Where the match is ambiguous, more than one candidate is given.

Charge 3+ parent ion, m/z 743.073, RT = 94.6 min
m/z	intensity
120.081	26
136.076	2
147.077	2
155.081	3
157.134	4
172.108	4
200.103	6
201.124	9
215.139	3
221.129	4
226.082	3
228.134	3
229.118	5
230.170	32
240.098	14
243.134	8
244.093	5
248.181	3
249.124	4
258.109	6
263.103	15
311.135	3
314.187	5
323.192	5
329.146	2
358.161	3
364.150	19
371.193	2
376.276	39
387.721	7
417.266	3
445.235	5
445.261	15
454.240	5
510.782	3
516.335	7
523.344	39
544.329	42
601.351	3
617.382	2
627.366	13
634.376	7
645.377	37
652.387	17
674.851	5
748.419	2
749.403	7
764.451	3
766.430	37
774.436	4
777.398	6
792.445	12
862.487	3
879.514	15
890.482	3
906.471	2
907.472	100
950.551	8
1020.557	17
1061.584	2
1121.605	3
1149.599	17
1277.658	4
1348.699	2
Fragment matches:
- y(1) +K(+229.16), 376.276
- y(2) +F, 523.344
- y(3) +E, 652.387
- y(4) +N, 766.430
- y(5) +I, 879.514
- y(6) +A, 950.551
- b(3) +(+229.16)-GGT, 445.261
- b(4) +V, 544.329
- b(5) +T, 645.377
- b(6) +F, 792.445
- b(7) +D, 907.472
- b(8) +L, 1020.557
- b(9) +E, 1149.599
- b(10) +Q, 1277.658
- b(11) +A, 1348.699
- y(3)-H2O, 634.376
- y(4)-H2O, 748.419
- y(4)-NH3, 749.403
- y(5)-NH3, 862.487
- y(7)-NH3, 1061.584
- b(5)-H2O, 627.366
- b(6)-H2O, 774.436
- a(3), 417.266
- a(4), 516.335
- a(5), 617.382
- a(6), 764.451
- a(9), 1121.605
- internal-QA-CO, 172.108
- internal-QA, 200.103
- internal-TV, 201.124
- internal-LE-CO, 215.139
- internal-TF-CO, 221.129
- internal-NE-H2O, 226.082
- internal-IN, 228.134
- internal-DL, 229.118
- internal-EQ-H2O, 240.098
- internal-LE, 243.134
- internal-NE, 244.093
- internal-TF, 249.124
- internal-EQ, 258.109
- internal-FD, 263.103
- internal-EQA-H2O, 311.135
- internal-EQA, 329.146
- internal-DLE, 358.161
- internal-TFD, 364.150
- internal-LEQ, 371.193
- immonium F, 120.081
- intact tag, 230.170
Suggested sequence: (+229.16)-GGTVTFDLEQAINEFK(+229.16)
Match confidence: very strong
Elemental formula: C95[13C]8H161N21[15N]2O31
Backbone bonds with an ion: 13 of 15
Organism: Synechococcus elongatus
Measured neutral mass: 2226.197 Da

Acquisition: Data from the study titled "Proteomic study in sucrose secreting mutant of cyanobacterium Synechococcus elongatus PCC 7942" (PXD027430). Biological source: Synechococcus elongatus PCC 7942 = FACHB-805. Proteomic analysis of a Synechococcus elongatus PCC 7942 strain engineered for inducible sucrose secretion, to see how sucrose export changes the proteome. Samples were TMT-labelled and pooled, so the single run holds several conditions mixed together. Experimental condition: strain: PCC 7942. Proteolysis was carried out with trypsin. What were the spectra measured on? Q Exactive HF.